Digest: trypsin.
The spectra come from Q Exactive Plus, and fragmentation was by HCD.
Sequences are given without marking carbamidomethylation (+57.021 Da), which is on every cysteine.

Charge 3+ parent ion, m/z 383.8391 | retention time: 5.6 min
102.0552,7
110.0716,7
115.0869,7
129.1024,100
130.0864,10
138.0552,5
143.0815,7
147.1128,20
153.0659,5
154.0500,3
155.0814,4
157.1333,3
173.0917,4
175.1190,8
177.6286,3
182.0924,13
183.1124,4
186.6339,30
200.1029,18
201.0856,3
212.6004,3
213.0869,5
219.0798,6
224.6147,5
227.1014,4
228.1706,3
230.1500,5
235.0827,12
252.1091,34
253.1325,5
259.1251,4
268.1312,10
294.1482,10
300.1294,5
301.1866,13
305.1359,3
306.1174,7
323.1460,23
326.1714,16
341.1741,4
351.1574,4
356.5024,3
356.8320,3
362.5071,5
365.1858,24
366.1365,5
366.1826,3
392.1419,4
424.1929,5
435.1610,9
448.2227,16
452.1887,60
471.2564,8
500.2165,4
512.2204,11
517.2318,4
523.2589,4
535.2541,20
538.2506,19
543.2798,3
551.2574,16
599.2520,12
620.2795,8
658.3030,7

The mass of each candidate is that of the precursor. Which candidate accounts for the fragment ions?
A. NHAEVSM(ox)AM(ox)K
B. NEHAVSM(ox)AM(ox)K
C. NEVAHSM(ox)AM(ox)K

Choice A (NHAEVSM(ox)AM(ox)K). Matched b and y ions stand at 10 for A, 8 for B and 7 for C.

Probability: 99%
Peaks accounted for: y1+ (147.1128) | y2+ (294.1482) | y3+ (365.1858) | y4+ (512.2204) | y5+ (599.2520) | y5++ (300.1294) | b2+ (252.1091) | b3+ (323.1460) | b4+ (452.1887) | b5+ (551.2574) | y1-H2O+ (129.1024) | y1-NH3+ (130.0864) | y2-CH4SO+ (230.1500) | y3-CH4SO+ (301.1866) | y4-CH4SO+ (448.2227) | y5-CH4SO+ (535.2541) | y5-CH4SO++ (268.1312) | b2-NH3+ (235.0827) | b3-H2O+ (305.1359) | b3-NH3+ (306.1174) | b4-NH3+ (435.1610) | b6-H2O+ (620.2795) | a4+ (424.1929) | a5+ (523.2589) | p-CH4SO+++ (362.5071) | Imm-E (102.0552) | Imm-H (110.0716)